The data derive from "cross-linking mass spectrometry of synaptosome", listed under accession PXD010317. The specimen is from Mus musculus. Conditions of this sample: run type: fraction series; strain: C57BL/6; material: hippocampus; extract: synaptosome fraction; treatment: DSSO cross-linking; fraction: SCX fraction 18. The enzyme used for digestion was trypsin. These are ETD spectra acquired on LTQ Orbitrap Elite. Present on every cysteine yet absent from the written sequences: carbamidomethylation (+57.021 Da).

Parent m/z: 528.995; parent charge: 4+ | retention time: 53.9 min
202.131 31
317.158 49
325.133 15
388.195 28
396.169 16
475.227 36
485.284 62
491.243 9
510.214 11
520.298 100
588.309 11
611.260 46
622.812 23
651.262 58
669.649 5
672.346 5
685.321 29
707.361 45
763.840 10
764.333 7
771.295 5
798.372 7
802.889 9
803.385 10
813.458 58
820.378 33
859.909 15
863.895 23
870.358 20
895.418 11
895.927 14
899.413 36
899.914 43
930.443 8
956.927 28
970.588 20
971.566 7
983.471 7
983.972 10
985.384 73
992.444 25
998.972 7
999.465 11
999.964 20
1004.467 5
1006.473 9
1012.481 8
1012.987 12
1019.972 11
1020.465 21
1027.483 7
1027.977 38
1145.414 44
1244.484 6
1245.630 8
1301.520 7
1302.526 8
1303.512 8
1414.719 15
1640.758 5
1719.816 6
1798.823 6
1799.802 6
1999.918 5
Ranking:
1) FCANTCVDCRKPISADAK	99%
Modified residues: only the fixed ones; Theoretical neutral mass: 2111.9551 Da; Intensity explained: 66%; Bond coverage: 15 of 17; From protein: Four and a half LIM domains protein 1 (Fhl1, P97447); Position in protein: 35-52; Taxon: Mus musculus
Explained peaks:
985.384,c8
485.284,z9 2+
651.262,c10 2+
813.458,z8
317.158,z3
611.260,c5
1145.414,c9
899.914,c15 2+ M+1
475.227,z5
899.413,c15 2+
820.378,c13 2+
202.131,z2
956.927,c16 2+
388.195,z4
992.444,c17 2+
863.895,c14 2+
622.812,z11 2+
870.358,c7
396.169,c3
859.909,z15 2+
325.133,c2
895.927,z16 2+ M+1
510.214,c4
895.418,z16 2+
588.309,z6
763.840,c12 2+
803.385,z14 2+ M+1
802.889,z14 2+
491.243,y5
1302.526,c10 M+1
1245.630,z11+H
1301.520,c10
1719.816,z15+H
672.346,z12 2+
771.295,c6